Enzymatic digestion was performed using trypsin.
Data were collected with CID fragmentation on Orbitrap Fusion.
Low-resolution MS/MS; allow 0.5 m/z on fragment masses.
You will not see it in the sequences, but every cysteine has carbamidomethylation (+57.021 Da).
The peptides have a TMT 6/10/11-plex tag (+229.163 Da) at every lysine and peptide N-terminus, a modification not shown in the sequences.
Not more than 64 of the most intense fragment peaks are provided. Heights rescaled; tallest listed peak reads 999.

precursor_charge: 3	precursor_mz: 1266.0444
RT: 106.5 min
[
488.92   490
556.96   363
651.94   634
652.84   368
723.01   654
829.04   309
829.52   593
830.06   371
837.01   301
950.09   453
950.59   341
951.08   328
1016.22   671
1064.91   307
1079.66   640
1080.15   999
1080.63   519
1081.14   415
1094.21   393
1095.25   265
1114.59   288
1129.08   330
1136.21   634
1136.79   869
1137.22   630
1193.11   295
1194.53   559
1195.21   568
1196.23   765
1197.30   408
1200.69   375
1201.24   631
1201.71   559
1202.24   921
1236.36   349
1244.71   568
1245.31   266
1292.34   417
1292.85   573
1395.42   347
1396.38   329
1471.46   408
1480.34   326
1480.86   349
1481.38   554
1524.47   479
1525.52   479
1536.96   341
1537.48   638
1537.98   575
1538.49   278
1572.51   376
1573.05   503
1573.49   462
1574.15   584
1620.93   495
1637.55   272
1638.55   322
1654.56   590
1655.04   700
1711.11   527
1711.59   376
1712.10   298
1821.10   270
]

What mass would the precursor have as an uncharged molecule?
By the relation M = (m/z − 1.00728) × 3, M is 3795.111 Da.

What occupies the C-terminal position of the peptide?
K, lysine.

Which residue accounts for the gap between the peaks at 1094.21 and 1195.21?
The gap is 101.00, which matches threonine (T), residue mass 101.05.

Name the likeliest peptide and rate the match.
VLDELTLTKADLEMQIESLTEELAYLK [0.99]

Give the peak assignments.
488.92 = y2, 651.94 = y3, 723.01 = y4, 1094.21 = y7, 1195.21 = y8, 1395.42 = y10, 1524.47 = y11, 1637.55 = y12, 556.96 = b3, 1114.59 = b8, 950.09 = b13++, 1016.22 = b14++, 1079.66 = b15++, 1136.79 = b16++, 1201.24 = b17++, 1244.71 = b18++, 1480.86 = b22++, 1537.48 = b23++, 1573.05 = b24++, 1654.56 = b25++, 1711.11 = b26++, 1471.46 = b9 or b22-H2O++, 1095.25 = y7 isotope, 1396.38 = y10 isotope, 1525.52 = y11 isotope, 1638.55 = y12 isotope

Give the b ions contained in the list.
b3, b8, b13, b14, b15, b16, b17, b18, b22, b23, b24, b25 and b26.